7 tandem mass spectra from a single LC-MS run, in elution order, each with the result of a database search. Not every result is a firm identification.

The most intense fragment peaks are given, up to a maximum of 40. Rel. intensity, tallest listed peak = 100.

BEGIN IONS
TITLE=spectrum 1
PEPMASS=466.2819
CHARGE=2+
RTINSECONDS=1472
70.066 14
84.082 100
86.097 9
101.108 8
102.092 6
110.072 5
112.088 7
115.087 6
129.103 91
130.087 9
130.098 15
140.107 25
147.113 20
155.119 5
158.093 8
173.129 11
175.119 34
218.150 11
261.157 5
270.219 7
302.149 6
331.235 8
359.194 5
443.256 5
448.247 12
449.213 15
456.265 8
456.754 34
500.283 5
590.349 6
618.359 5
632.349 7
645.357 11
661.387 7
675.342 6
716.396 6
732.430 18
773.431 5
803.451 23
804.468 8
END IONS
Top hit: KAAATSAK[+56.0262]K
Match confidence: strong, 90%
Other contenders: none close
Species: Homo sapiens
Annotated peaks:
mz,ion
84.082,immonium K-NH3
101.108,a1
129.103,y1-H2O
130.087,y1-NH3
147.113,y1
331.235,y2
443.256,b5
590.349,y5
661.387,y6
732.430,y7
803.451,y8

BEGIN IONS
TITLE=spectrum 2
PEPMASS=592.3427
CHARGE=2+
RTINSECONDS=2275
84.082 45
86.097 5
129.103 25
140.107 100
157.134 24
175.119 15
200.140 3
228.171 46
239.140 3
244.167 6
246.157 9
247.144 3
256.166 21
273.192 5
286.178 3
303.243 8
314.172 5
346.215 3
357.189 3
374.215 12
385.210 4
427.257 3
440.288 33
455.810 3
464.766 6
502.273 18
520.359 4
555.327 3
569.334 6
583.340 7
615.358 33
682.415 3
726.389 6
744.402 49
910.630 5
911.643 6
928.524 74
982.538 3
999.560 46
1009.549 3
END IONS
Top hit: K[+56.0262]AK[+56.0262]ELQQAR
Match confidence: moderate, 75%
Other contenders: [+56.0262]-KAK[+56.0262]ELQQAR (very weak, 15%)
Species: Homo sapiens
Annotated peaks, taking the likeliest candidate:
mz,ion
86.097,immonium L/I
157.134,a1
175.119,y1
228.171,a2
239.140,b2-NH3
246.157,y2
256.166,b2
286.178,int(K[+56.0262]E-CO)
314.172,int(K[+56.0262]E)
357.189,y3-NH3
374.215,y3
385.210,int(AK[+56.0262]E)
427.257,int(K[+56.0262]EL)
440.288,b3
464.766,y7(2+)
502.273,y4
569.334,b4
583.340,precursor-H2O(2+)
615.358,y5
682.415,b5
726.389,y6-H2O
744.402,y6
928.524,y7
982.538,y8-NH3
999.560,y8

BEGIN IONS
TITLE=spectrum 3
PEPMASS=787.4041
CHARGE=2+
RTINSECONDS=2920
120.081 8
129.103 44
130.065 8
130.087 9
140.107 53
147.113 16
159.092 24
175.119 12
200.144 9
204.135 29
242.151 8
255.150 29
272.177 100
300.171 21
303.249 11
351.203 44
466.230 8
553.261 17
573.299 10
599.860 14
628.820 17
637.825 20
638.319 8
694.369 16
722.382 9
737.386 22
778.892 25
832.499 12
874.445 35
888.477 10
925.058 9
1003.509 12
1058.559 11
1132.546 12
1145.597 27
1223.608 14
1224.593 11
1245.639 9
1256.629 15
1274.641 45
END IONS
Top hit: WIESK[+56.0262]HK[+56.0262]SDFGK
Match confidence: strong, 90%
Other contenders: none close
Species: Homo sapiens
Annotated peaks:
mz,ion
120.081,immonium F
129.103,y1-H2O
130.087,y1-NH3
147.113,y1
159.092,immonium W
204.135,y2
272.177,a2
300.171,b2
351.203,y3
466.230,y4
553.261,y5
573.299,y9(2+)
628.820,y10-H2O(2+)
637.825,y10(2+)
694.369,y11(2+)
737.386,y6
778.892,precursor-NH3(2+)
874.445,y7
1058.559,y8
1145.597,y9
1223.608,b9
1256.629,y10-H2O
1274.641,y10

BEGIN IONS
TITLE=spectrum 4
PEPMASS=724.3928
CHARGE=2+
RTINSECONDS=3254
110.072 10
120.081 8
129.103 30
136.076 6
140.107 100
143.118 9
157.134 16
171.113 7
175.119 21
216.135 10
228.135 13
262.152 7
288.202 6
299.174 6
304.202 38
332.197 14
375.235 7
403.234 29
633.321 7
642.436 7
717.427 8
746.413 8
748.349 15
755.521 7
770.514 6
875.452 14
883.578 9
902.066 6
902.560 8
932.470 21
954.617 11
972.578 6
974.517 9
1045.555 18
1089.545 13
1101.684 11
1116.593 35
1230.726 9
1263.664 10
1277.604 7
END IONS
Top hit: K[+56.0262]FALK[+56.0262]EEDISR
Match confidence: strong, 90%
Other contenders: none close
Species: Homo sapiens
Annotated peaks:
mz,ion
120.081,immonium F
157.134,a1
175.119,y1
262.152,y2
304.202,a2
332.197,b2
375.235,y3
403.234,b3
748.349,y6
932.470,y7
1045.555,y8
1116.593,y9
1263.664,y10

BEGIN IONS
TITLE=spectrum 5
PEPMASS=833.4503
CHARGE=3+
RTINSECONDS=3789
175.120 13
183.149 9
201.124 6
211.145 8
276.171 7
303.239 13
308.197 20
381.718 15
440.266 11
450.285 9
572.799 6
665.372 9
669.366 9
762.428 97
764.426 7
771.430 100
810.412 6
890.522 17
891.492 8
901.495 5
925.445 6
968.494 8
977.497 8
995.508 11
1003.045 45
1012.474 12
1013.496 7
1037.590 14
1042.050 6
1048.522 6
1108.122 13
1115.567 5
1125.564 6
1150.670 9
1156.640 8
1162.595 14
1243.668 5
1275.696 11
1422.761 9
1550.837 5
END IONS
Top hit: GEPPLPEEDLSK[+56.0262]LFKPPQPPAR
Match confidence: very weak, 30%
Other contenders: none close
Annotated peaks:
mz,ion
175.120,y1
183.149,int(PL-CO)
201.124,int(LS)
211.145,int(PL)
276.171,int(FK)
308.197,int(PPL)
381.718,y7(2+)
440.266,y4
665.372,y6
762.428,y7
771.430,y20(3+)
890.522,y8
1003.045,y17(2+)
1037.590,y9
1108.122,y19(2+)
1150.670,y10
1156.640,y20(2+)

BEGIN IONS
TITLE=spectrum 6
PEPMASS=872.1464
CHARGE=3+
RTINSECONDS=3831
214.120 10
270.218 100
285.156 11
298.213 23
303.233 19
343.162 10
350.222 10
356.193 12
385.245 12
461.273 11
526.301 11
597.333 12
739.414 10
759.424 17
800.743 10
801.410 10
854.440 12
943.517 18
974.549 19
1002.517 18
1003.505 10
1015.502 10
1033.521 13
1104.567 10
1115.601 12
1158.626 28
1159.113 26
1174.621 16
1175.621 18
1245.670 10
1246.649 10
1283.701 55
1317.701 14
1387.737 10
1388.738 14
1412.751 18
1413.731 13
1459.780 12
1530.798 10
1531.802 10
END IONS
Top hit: K[+56.0262]ISELDAFLKEPALNEANLSNLK at M+1
Match confidence: weak, 40%
Other contenders: none close
Annotated peaks:
mz,ion
270.218,a2
298.213,b2
385.245,b3
461.273,y4
759.424,y7
1002.517,y9
1115.601,y10
1158.626,y21(2+)
1283.701,y12
1412.751,y13

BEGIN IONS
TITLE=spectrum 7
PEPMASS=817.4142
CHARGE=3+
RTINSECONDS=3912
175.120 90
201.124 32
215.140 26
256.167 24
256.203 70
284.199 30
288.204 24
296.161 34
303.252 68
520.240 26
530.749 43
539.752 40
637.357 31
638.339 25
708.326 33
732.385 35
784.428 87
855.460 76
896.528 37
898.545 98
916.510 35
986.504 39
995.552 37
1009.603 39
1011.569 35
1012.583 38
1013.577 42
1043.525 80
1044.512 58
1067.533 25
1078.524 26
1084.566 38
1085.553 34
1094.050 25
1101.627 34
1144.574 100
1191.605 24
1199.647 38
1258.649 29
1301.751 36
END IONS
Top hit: IGPQHQAGSDSLLTGMAFFK[+56.0262]MR at M+2
Match confidence: weak, 40%
Other contenders: none close
Annotated peaks:
mz,ion
175.120,y1
530.749,b11-H2O(2+)
539.752,b11(2+)
637.357,y4
732.385,b7
784.428,y5
855.460,y6
986.504,y7
1043.525,y8
1144.574,y9

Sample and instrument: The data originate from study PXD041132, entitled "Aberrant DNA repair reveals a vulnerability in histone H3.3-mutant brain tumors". The biological source of the sample is Homo sapiens. Conditions of this sample: strain: U2OS; material: cells (histone gel bands from total extract). Protease: trypsin. Mass spectrometer: Q Exactive HF. Fragmentation method: HCD.